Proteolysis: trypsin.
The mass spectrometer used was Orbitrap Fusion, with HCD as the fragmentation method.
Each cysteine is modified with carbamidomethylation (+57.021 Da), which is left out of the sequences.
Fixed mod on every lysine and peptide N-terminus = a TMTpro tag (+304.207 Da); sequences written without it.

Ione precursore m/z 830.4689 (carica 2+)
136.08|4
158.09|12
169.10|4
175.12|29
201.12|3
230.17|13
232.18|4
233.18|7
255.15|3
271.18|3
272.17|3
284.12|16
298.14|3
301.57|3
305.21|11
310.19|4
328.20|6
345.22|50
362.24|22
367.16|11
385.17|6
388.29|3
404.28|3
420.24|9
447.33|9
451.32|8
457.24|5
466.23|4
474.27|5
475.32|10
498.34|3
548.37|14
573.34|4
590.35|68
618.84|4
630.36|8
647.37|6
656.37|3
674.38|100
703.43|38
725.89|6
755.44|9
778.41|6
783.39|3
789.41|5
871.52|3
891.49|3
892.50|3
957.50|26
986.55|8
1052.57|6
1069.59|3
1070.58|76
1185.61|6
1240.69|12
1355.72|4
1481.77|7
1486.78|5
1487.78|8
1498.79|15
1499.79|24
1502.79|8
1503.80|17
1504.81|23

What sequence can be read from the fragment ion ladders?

The precursor at m/z 830.4689 with charge 2+ has a neutral mass of 1658.923 Da.

y ions: C-terminus first, starting mass water plus a proton (19.018):
y1 175.12: +156.10 = R
y3 345.22: +170.10 = tentatively A + V, or G + L/I, order unknown
y4 474.27: +129.05 = E
y5 573.34: +99.07 = V
y6 674.38: +101.04 = T
y7 789.41: +115.03 = D
y9 957.50: +168.09 = tentatively A + P, order unknown
y10 1070.58: +113.08 = L/I
y11 1185.61: +115.03 = D
Delta (MH+ - last y): 474.32 = tentatively A + V, or G + L/I, after taking off the terminal +304.21, order unknown

Beginning at a proton (1.007), read the b ions from the N-terminus:
b1 362.24: +361.23 = G with the terminal +304.21
b2 475.32: +113.08 = L/I
b3 590.35: +115.03 = D
b4 703.43: +113.08 = L/I
b6 871.52: +168.09 = tentatively A + P, order unknown
b7 986.55: +115.03 = D

From these steps alone: GLDL[168.09]DTVE[170.10]R. L is written for L/I.

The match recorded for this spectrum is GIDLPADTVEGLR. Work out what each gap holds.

- PA: calculated 168.090, observed 168.09
- GL: calculated 170.106, observed 170.10
Calculated mass 1658.916 Da; observed 1658.923 Da.

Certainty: 99%
Identified fragments: 158.09 (y1-NH3) | 169.10 (int PA) | 175.12 (y1) | 201.12 (int TV) | 271.18 (y2-NH3) | 284.12 (int PAD) | 305.21 (tag ion) | 328.20 (y3-NH3) | 345.22 (y3) | 362.24 (b1) | 385.17 (int PADT) | 447.33 (a2) | 457.24 (y4-NH3) | 474.27 (y4) | 475.32 (b2) | 573.34 (y5) | 590.35 (b3) | 656.37 (y6-H2O) | 674.38 (y6) | 703.43 (b4) | 789.41 (y7) | 871.52 (b6) | 957.50 (y9) | 986.55 (b7) | 1052.57 (y10-H2O) | 1069.59 (b8-H2O) | 1070.58 (y10) | 1185.61 (y11)